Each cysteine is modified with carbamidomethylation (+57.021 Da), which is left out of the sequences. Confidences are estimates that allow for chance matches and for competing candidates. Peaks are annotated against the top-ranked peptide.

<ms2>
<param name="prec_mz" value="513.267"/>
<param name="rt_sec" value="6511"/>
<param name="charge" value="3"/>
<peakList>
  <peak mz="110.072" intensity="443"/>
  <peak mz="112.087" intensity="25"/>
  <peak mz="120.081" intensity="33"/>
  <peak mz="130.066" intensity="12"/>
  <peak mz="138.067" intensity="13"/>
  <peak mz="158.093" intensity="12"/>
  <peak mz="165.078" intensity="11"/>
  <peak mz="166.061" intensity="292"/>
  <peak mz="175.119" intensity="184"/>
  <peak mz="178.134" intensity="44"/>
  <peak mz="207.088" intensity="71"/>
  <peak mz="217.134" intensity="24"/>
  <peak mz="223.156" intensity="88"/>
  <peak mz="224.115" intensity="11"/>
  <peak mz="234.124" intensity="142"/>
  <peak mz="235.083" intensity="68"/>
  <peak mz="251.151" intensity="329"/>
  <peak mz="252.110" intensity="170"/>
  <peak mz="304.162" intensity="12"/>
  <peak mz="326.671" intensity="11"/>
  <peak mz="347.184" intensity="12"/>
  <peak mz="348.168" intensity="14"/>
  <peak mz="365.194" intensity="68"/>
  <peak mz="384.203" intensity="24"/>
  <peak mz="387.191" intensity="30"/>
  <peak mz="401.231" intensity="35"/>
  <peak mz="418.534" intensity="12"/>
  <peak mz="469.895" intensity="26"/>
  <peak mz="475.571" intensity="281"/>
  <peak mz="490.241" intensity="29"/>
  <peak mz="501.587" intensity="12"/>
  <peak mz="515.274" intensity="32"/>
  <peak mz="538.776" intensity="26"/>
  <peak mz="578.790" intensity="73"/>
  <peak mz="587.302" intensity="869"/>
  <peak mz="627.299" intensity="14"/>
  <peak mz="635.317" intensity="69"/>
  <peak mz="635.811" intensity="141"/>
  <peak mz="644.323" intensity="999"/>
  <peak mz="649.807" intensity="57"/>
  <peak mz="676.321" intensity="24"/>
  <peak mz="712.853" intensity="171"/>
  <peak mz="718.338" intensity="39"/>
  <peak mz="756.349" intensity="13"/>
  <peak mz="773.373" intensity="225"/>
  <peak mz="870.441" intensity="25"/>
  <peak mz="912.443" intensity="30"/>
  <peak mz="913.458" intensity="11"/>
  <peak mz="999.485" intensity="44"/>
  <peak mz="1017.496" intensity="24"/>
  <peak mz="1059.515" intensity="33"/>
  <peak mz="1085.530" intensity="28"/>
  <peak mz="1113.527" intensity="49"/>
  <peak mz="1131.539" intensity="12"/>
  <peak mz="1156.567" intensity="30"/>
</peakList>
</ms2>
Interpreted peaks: [(110.072, "immonium H"), (112.087, "immonium R-NH3"), (120.081, "immonium F"), (158.093, "y1-NH3"), (175.119, "y1"), (223.156, "a2"), (224.115, "HN-CO internal"), (251.151, "b2"), (252.110, "HN internal"), (304.162, "y2"), (347.184, "b3-H2O"), (348.168, "b3-NH3"), (365.194, "b3"), (387.191, "y5^2+"), (401.231, "PFR internal"), (475.571, "y10^3+"), (490.241, "y3"), (515.274, "NPFR internal"), (538.776, "y7^2+"), (578.790, "y8-NH3^2+"), (587.302, "y8^2+"), (635.317, "y9-H2O^2+"), (635.811, "y9-NH3^2+"), (644.323, "y9^2+"), (676.321, "y4"), (712.853, "y10^2+"), (756.349, "y5-NH3"), (773.373, "y5"), (870.441, "PFRPWW internal"), (912.443, "y6-NH3"), (1059.515, "y7-NH3"), (1156.567, "y8-NH3")]
Candidate: IHNPFRPWWER
Certainty: near certain
Calculated mass: 1536.7739 Da
Explained intensity: 81%
Bond coverage: 9 of 10
Stretches of unproven order: F5-R6

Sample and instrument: Sample source (organism): Homo sapiens. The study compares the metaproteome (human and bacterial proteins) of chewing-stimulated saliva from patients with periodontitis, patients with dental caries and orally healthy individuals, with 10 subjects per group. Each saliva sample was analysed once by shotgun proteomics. Sample conditions: material: stimulated saliva; extract: LysC and trypsin digest; method: nano-LC C18 reversed phase, Q Exactive HF, top12 DDA HCD. The fragmentation method was HCD.